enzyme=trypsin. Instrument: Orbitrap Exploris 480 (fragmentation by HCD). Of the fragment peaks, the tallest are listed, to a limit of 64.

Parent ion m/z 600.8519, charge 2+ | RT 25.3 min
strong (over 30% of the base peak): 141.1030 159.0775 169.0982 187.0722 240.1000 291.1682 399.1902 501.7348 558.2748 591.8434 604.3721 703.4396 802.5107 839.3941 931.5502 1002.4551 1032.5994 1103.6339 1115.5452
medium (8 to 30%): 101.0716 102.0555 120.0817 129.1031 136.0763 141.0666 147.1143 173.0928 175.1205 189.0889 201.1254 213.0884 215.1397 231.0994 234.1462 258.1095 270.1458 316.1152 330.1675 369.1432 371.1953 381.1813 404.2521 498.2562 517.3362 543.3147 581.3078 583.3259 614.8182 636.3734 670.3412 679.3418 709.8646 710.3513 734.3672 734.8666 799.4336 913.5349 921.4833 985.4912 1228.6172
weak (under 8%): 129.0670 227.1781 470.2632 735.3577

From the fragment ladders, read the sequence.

For the precursor at m/z 600.8519 in charge state 2+, the neutral mass is 1199.689 Da.

y ions read from the C-terminal end; the starting point is water plus a proton (19.018):
y1 147.1143: +128.0965 = K
y2 234.1462: +87.0319 = S
y3 291.1682: +57.0220 = G
y4 404.2521: +113.0839 = L/I
y5 517.3362: +113.0841 = L/I
y6 604.3721: +87.0359 = S
y7 703.4396: +99.0675 = V
y8 802.5107: +99.0711 = V
y9 931.5502: +129.0395 = E
y10 1032.5994: +101.0492 = T
y11 1103.6339: +71.0345 = A
How far from the last y ion to MH+? 97.06 = P

b series, read from the N-terminus, beginning at a proton (1.007):
b2 169.0982: +168.0909 = perhaps A + P (order unknown)
b3 270.1458: +101.0476 = T
b4 399.1902: +129.0444 = E
b5 498.2562: +99.0660 = V

The peptide in the match is PATEVVSLIGSK, at 1199.676 Da by calculation. Note that the steps do not separate L from I.

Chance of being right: 99%
Interpreted peaks:
102.06  imm E
129.10  y1-H2O+
141.10  a2+
147.11  y1+
169.10  b2+
173.09  internal AT
201.13  internal SL
213.09  internal TE-H2O
227.18  internal LI
231.10  internal TE
234.15  y2+
270.15  b3+
291.17  y3+
330.17  internal TEV
371.20  a4+
381.18  b4-H2O+
399.19  b4+
404.25  y4+
470.26  a5+
498.26  b5+
517.34  y5+
543.31  y11-H2O++
591.84  precursor-H2O++
604.37  y6+
703.44  y7+
802.51  y8+
913.53  y9-H2O+
931.55  y9+
1032.60  y10+
1103.63  y11+